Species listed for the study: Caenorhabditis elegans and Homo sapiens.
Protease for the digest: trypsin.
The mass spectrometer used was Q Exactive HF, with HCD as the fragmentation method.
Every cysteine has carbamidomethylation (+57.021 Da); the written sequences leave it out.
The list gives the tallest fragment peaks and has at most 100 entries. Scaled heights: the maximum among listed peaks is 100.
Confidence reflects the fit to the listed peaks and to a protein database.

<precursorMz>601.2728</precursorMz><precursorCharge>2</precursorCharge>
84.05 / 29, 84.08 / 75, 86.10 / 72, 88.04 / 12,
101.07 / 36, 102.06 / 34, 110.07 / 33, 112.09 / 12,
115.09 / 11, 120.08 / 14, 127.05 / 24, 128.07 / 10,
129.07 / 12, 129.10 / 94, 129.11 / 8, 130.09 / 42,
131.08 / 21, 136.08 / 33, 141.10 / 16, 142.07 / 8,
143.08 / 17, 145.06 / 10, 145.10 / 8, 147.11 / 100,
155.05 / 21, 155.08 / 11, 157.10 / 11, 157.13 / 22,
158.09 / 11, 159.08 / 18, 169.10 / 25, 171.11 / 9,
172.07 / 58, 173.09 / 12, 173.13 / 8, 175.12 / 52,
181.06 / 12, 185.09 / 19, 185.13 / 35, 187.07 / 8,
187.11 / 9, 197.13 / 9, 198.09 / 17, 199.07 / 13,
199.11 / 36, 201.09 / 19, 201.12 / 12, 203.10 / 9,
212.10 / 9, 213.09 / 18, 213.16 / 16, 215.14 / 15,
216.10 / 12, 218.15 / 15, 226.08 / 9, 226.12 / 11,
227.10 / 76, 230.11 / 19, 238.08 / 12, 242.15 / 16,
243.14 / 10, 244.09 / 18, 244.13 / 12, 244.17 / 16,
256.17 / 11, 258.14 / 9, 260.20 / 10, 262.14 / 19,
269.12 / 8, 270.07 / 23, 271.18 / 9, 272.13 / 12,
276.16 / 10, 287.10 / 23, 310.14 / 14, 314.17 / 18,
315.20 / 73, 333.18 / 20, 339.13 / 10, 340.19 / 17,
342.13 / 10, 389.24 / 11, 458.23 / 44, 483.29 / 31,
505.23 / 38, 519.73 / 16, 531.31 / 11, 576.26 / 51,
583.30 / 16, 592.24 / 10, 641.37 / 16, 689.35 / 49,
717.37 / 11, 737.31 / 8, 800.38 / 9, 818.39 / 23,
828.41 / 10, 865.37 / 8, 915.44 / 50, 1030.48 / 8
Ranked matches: {"GNDPELAGDADK": 0.99}
Mods: none
Formula: C48H76N14O22
Calculated mass: 1200.5259 Da
Error: +4.3 ppm
Intensity explained: 45%
Protein match: Eukaryotic translation initiation factor 3 subunit B (eif-3.B, Q9XWI6)
Location: 188-199
Observed mass: 1200.531 Da
Stretches of unproven order: G1-N2, G8-D9
Peaks accounted for: y1 147.11, y1-H2O 129.10, immonium K-NH3 84.08, immonium L/I 86.10, b2 172.07, y6 576.26, y9 915.44, y7 689.35, y9 2+ 458.23, y1-NH3 130.09, y5 505.23, immonium E 102.06, immonium E-H2O 84.05, b3-NH3 270.07, y8 818.39, b3 287.10, b2-NH3 155.05, y3 333.18, y2 262.14, int. ELA 314.17, int. AGD 244.09, int. PEL 340.19, int. LAG 242.15, y2-H2O 244.13, immonium D 88.04, int. DPE 342.13, y8-H2O 800.38, y10 1030.48, b8-NH3 737.31